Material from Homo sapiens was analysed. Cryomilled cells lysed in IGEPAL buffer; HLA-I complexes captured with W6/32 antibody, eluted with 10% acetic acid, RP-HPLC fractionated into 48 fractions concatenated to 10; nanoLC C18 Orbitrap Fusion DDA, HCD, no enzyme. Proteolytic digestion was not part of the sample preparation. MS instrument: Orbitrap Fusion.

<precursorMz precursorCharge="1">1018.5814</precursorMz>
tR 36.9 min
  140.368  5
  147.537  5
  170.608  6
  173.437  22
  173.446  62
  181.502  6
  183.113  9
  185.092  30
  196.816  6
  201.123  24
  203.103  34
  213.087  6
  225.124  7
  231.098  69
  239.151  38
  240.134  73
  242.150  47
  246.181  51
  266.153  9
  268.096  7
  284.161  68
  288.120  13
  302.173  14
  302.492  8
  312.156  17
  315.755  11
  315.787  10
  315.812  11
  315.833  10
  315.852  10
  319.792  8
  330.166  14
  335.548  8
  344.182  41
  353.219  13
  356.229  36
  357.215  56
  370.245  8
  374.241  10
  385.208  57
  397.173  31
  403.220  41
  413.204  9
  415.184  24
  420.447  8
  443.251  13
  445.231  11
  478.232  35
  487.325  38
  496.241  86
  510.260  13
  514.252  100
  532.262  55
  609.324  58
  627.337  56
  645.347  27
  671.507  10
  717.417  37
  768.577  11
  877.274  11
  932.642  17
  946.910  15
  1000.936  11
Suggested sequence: TTVTELQKV, firm
PTMs: none; Formula: C44H79N11O16; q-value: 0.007; From protein: Early endosome antigen 1 (EEA1, Q15075); Position in protein: 836-844; Order taken from the database: K8-V9
Annotation: 246.181 y2; 374.241 y3; 487.325 y4; 717.417 y6; 203.103 b2; 302.173 b3; 403.220 b4; 532.262 b5; 645.347 b6; 356.229 y3-H2O; 385.208 b4-H2O; 514.252 b5-H2O; 627.337 b6-H2O; 312.156 internal VTE-H2O; 330.166 internal VTE; 344.182 internal TEL; 370.245 internal LQK; 443.251 internal VTEL